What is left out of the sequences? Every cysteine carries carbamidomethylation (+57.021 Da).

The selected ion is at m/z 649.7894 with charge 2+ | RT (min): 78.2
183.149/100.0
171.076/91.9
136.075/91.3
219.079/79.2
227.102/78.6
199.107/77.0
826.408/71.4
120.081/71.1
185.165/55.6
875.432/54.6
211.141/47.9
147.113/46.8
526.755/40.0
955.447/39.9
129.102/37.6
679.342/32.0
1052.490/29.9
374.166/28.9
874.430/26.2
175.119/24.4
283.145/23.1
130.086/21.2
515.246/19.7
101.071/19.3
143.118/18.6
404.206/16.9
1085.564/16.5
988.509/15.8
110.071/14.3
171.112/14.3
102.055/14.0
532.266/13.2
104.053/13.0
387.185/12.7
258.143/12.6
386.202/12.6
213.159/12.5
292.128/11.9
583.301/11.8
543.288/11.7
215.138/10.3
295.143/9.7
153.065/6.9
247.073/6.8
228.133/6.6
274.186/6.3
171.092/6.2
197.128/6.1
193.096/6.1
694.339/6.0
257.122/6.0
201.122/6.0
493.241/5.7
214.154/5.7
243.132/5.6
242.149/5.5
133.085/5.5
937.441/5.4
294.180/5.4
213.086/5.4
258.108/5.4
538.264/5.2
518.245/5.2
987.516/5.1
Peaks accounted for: {"y1 +K": 147.113, "y3 +QE": 404.206, "y4 +Q": 532.266, "y5 +F": 679.342, "y6 +F": 826.408, "y7 +E": 955.447, "y8 +P": 1052.490, "y8^2": 526.755, "b2 +DM": 247.073, "y1-18": 129.102, "y1-17": 130.086, "y2-18": 258.143, "y3-18": 386.202, "y3-17": 387.185, "y4-17": 515.246, "y7-18": 937.441, "y8-17^2": 518.245, "a2": 219.079, "int(PEF)": 374.166, "Q immonium": 101.071, "E immonium": 102.055, "M immonium": 104.053, "F immonium": 120.081}
Top hit: DMPEFFQQEK
Certainty: very high, 99%
Mods: none
Calculated mass: 1297.5649 Da
Mass error: -0.5 ppm
Share of listed intensity explained: 41%
Cleavages seen: 7 of 9

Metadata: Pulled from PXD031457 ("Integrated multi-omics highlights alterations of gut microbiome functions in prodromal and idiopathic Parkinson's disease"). The sample: organism: human gut metagenome; material: feces. Peptides were generated by digestion with trypsin. The mass spectrometer used for acquisition was Q Exactive HF.